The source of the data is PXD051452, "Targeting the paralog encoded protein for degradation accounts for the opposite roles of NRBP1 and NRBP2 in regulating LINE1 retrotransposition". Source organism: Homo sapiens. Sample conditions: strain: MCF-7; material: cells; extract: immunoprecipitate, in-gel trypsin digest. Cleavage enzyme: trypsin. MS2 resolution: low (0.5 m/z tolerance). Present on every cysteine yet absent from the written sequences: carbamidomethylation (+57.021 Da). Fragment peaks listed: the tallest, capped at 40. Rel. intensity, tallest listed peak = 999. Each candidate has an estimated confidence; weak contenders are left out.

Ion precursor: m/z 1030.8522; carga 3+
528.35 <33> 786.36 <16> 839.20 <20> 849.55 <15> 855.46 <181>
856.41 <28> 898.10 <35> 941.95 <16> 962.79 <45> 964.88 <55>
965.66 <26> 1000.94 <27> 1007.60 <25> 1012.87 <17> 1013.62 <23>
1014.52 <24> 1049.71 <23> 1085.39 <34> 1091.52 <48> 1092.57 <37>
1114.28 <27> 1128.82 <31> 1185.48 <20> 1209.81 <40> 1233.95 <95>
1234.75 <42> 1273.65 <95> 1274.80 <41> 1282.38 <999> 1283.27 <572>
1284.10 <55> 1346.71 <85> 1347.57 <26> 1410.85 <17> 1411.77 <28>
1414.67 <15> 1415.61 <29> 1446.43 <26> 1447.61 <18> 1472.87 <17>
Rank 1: AKAEKPPLSASSPQQRPPEPETGESAGTSR
Estimated probability: 0.90
Chemical formula: C129H212N40O48
Calculated mass: 3089.5378 Da
Backbone bonds with an ion: 7 of 29
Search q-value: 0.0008
Source protein: TSC22 domain family protein 4 (TSC22D4, Q9Y3Q8)
Protein positions: 179-208
Protein's organism: Homo sapiens
Measured neutral mass: 3089.535 Da
Stretches of unproven order: A1-K2, A3-K5, P7-L8, S9-S12, P13-R16, P17-E19, P20-R30
Marked peaks: 528.35 = b5 | 839.20 = b16^2 | 855.46 = y25^3 | 962.79 = y18^2 | 1091.52 = y11 | 1092.57 = y11 iso1 | 1128.82 = y22^2 | 1233.95 = y24^2 | 1282.38 = y25^2 | 1414.67 = y14 | 1446.43 = y28^2